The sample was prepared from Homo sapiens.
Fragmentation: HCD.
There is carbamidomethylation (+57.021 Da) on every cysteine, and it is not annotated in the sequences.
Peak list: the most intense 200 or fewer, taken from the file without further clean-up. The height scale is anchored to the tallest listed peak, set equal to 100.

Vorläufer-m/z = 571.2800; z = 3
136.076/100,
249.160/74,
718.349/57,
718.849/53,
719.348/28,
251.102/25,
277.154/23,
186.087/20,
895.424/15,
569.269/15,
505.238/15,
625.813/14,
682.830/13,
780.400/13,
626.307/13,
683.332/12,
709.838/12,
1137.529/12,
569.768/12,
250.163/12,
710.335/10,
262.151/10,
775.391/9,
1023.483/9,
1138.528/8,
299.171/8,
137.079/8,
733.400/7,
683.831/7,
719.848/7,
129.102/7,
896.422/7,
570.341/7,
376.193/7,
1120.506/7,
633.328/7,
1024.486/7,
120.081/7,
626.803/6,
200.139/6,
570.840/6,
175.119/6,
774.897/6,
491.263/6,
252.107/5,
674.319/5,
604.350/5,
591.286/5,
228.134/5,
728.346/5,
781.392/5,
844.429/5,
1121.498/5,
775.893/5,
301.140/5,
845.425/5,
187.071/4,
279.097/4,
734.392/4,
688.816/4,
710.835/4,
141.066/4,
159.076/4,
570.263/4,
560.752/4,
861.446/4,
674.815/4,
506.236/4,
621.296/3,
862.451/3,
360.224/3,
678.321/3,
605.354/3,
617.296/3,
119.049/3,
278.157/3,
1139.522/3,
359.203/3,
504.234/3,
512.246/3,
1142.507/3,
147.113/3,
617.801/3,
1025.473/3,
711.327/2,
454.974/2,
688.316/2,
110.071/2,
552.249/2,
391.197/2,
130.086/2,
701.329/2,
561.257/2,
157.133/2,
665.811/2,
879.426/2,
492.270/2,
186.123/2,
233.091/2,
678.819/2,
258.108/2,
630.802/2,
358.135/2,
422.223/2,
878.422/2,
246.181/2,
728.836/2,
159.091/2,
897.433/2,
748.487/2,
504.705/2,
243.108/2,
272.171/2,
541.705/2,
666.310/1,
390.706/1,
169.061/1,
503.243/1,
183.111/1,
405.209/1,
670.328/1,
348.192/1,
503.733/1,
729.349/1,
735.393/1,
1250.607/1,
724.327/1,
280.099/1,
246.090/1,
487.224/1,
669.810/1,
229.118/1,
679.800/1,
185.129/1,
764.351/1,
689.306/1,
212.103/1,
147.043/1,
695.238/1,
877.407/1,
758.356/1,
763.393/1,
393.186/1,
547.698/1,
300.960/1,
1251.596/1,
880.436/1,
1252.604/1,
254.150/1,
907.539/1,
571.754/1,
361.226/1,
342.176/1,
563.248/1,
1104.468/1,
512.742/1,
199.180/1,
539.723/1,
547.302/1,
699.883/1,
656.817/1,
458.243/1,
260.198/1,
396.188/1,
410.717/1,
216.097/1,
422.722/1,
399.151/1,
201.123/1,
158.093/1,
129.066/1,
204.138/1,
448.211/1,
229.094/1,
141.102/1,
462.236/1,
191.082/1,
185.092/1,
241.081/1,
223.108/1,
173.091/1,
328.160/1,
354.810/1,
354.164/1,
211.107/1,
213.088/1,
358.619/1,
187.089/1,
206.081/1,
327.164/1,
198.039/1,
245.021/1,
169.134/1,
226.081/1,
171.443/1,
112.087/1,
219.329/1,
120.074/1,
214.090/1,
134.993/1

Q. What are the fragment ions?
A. y_1 +R = 175.119, y_2 +S = 262.151, y_3 +N = 376.193, y_4 +E = 505.238, y_5 +K = 633.328, y_6 +F = 780.400, y_6++ = 390.706, y_7 +D = 895.424, y_7++ = 448.211, y_8 +Q = 1023.483, y_8++ = 512.246, y_9 +N = 1137.529, y_9++ = 569.269, y_10 +L = 1250.607, y_10++ = 625.813, y_11++ +N = 682.830, y_12++ +A = 718.349, y_13++ +L = 774.897, b_2 +YL = 277.154, b_3 +A = 348.192, b_4 +N = 462.236, y_1-NH3 = 158.093, y_4-H2O = 487.224, y_7-H2O = 877.407, y_8-H2O++ = 503.243, y_8-NH3++ = 503.733, y_9-NH3 = 1120.506, y_9-NH3++ = 560.752, y_10-NH3++ = 617.296, y_11-NH3++ = 674.319, y_12-NH3++ = 709.838, a_2 = 249.160, internal LA-CO = 157.133, internal LA = 185.129, internal AN = 186.087, internal NL-CO = 200.139, internal NL = 228.134, internal NQ = 243.108, internal LAN = 299.171, internal NLN = 342.176, internal NQD = 358.135, internal DFK = 391.197, Imm-R-NH3 = 112.087, Imm-F = 120.081, Imm-Y = 136.076, Imm-Y isotope = 137.079, internal AN isotope = 187.089, a_2 isotope = 250.163, b_2 isotope = 278.157, y_9-NH3++ isotope = 561.257, y_9++ isotope = 569.768, y_10-NH3++ isotope = 617.801, y_11-NH3++ isotope = 674.815, y_11++ isotope = 683.332, y_11++ 2nd isotope = 683.831, y_12-NH3++ isotope = 710.335, y_12-NH3++ 2nd isotope = 710.835, y_12++ isotope = 718.849, y_12++ 2nd isotope = 719.348, y_12++ 3rd isotope = 719.848, y_7 isotope = 896.422, y_7 2nd isotope = 897.433, y_8 isotope = 1024.486, y_9 isotope = 1138.528, y_9 2nd isotope = 1139.522

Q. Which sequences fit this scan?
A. YLANLNQDFKENSR
Match confidence: probable
Other possibilities: none found

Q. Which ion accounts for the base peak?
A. m/z 136.076: Imm-Y, the immonium ion of tyrosine.

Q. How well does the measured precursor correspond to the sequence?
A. Error in ppm: -8.4 (calculated m/z 571.2848).

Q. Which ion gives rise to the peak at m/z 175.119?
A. The annotation at m/z 175.119 is y_1, which stands for the last residue (R), charge 1+.